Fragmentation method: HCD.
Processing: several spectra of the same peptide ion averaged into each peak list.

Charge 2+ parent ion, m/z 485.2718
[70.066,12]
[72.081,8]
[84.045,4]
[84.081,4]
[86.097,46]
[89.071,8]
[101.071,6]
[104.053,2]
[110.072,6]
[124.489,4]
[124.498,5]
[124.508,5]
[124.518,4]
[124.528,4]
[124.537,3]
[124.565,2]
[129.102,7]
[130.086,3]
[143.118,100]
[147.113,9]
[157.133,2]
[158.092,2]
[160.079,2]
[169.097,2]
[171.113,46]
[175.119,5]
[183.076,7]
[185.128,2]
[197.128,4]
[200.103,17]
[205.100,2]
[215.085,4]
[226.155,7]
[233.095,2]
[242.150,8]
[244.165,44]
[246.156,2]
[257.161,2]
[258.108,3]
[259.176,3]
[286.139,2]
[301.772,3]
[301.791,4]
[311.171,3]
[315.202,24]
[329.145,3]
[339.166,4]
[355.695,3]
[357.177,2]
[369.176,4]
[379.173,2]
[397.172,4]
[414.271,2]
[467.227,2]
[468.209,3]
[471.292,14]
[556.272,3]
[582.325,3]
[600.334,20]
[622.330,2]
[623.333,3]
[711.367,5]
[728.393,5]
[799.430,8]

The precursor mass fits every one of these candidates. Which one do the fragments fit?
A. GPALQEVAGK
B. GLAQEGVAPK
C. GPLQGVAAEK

Choice B (GLAQEGVAPK).

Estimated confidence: 0.99
Peaks accounted for: imm. P (70.066) | imm. V (72.081) | imm. E-H2O (84.045) | imm. K-NH3 (84.081) | imm. L/I (86.097) | imm. Q (101.071) | y1-H2O (129.102) | y1-NH3 (130.086) | a2 (143.118) | y1 (147.113) | LA-CO internal (157.133) | AP internal (169.097) | b2 (171.113) | LA internal (185.128) | AQ internal (200.103) | y2-H2O (226.155) | b3 (242.150) | y2 (244.165) | QE internal (258.108) | EGV internal (286.139) | y3 (315.202) | AQE internal (329.145) | y7-H2O 2+ (355.695) | EGVA internal (357.177) | y4 (414.271) | y5 (471.292) | b6 (556.272) | y6-H2O (582.325) | y6 (600.334) | y7-NH3 (711.367) | y7 (728.393) | y8 (799.430)